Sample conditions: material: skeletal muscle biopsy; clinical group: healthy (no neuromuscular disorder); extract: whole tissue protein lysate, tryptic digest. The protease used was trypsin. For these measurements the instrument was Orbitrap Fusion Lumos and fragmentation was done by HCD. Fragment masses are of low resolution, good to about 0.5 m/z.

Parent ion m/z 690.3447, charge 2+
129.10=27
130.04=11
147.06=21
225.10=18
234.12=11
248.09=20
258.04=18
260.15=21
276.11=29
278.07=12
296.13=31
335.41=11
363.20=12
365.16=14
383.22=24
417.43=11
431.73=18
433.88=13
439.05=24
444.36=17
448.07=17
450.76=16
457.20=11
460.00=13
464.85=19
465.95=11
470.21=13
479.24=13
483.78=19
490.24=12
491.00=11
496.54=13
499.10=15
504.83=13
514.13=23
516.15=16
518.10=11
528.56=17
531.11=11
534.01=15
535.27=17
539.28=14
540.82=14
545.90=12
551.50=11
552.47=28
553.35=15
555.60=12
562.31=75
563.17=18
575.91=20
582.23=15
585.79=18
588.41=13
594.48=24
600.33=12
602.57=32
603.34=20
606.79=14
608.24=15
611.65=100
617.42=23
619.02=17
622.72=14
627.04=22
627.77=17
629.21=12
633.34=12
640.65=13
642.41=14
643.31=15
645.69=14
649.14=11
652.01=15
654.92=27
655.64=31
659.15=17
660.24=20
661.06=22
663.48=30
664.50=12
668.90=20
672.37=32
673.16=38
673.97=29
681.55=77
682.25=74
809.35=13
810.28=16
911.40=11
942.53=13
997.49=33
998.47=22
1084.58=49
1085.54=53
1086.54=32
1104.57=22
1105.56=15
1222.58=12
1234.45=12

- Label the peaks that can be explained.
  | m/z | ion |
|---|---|
| 147.06 | y1 |
| 276.11 | y2 |
| 439.05 | y3 |
| 552.47 | y4 |
| 809.35 | y6 |
| 997.49 | y8 |
| 1084.58 | y9 |
| 611.65 | y10 2+ |
| 296.13 | b3 |
| 383.22 | b4 |
| 470.21 | b5 |
| 1104.57 | b10 |
| 129.10 | y1-H2O |
| 535.27 | y4-NH3 |
| 278.07 | b3-H2O |
| 365.16 | b4-H2O |
| 681.55 | p-H2O 2+ |
| 998.47 | y8 13C |
| 1105.56 | b10 13C |

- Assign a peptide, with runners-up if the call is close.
  1. ASHSSTKELYEK (99%)

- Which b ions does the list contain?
  b3, b4, b5 and b10.

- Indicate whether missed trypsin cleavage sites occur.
  After K7; 1 in total.